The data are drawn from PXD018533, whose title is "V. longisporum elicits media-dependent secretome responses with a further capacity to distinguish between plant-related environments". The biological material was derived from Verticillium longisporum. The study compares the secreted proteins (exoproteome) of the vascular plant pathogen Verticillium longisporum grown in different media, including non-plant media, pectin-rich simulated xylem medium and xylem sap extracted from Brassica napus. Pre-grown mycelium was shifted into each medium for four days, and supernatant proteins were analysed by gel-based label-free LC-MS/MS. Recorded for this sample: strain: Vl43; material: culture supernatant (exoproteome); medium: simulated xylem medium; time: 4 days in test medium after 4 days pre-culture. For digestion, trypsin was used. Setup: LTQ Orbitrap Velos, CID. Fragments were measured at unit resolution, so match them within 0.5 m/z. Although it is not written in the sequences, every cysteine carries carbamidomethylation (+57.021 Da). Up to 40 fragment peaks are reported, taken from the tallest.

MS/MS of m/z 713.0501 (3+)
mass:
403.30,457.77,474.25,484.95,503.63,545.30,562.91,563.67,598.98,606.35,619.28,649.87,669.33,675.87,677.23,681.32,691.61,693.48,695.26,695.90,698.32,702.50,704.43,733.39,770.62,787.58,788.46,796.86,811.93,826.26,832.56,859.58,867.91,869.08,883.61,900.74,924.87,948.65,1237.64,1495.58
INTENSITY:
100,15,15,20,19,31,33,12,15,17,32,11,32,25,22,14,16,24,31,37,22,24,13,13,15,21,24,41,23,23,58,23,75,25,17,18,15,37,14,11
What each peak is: y4 at 403.30, y5 at 474.25, y6 at 545.30, y8 at 787.58, y9 at 900.74, y19++ at 948.65, b11++ at 562.91, b12 at 1237.64, b12++ at 619.28, b13++ at 675.87, b14++ at 733.39, b15++ at 796.86, b16++ at 832.56, b17++ at 867.91
Proposed peptide: LQLDPATSQVAILNQAAGGNR
Confidence: 90%
Molecular formula: C90H153N29O31 | Precursor error: -0.1 ppm | Share of listed intensity explained: 50% | Bonds covered: 8 of 20 | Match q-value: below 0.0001 | Neutral mass: 2136.128 Da